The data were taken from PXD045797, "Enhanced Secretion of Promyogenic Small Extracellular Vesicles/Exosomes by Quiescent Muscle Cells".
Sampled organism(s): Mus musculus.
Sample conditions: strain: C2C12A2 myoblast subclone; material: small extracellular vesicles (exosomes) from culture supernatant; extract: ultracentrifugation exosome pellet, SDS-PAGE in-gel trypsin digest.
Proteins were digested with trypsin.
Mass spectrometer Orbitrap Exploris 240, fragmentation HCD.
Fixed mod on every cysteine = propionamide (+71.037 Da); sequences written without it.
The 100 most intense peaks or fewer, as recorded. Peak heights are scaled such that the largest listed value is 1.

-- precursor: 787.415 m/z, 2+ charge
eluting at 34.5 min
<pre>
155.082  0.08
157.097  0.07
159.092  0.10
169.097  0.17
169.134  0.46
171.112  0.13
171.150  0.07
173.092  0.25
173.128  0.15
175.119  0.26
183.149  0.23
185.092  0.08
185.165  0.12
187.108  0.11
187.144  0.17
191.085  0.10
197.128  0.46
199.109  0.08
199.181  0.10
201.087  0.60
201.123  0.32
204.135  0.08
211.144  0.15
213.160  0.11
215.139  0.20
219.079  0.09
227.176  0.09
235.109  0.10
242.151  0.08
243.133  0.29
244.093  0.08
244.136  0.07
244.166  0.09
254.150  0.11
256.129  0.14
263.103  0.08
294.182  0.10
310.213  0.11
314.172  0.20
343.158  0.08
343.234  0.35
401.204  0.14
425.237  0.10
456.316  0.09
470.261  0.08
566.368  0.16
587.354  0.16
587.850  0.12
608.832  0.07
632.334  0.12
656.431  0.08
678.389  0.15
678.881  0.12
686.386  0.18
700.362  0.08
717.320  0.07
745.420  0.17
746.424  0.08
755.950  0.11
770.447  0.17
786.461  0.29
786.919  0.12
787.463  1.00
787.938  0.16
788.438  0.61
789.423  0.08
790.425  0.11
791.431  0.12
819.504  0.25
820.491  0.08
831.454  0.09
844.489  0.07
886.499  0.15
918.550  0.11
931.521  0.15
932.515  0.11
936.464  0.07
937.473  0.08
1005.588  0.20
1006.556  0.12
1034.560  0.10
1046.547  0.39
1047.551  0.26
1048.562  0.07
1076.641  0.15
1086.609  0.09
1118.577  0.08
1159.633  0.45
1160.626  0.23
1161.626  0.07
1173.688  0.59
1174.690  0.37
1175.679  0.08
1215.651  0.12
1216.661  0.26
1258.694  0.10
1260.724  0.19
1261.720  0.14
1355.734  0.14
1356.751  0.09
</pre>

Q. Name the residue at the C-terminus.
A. Arginine, symbol R.

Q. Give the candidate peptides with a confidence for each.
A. {"SMPVLDSVLNETLR": "secure"}

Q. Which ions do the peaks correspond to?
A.
1159.633,y10
1046.547,y9
1047.551,y9 iso1
175.119,y1
745.420,y6
931.521,y8
632.334,y5
1258.694,y11
191.085,a2
219.079,b2
746.424,y6 iso1
844.489,y7
1048.562,y9 iso2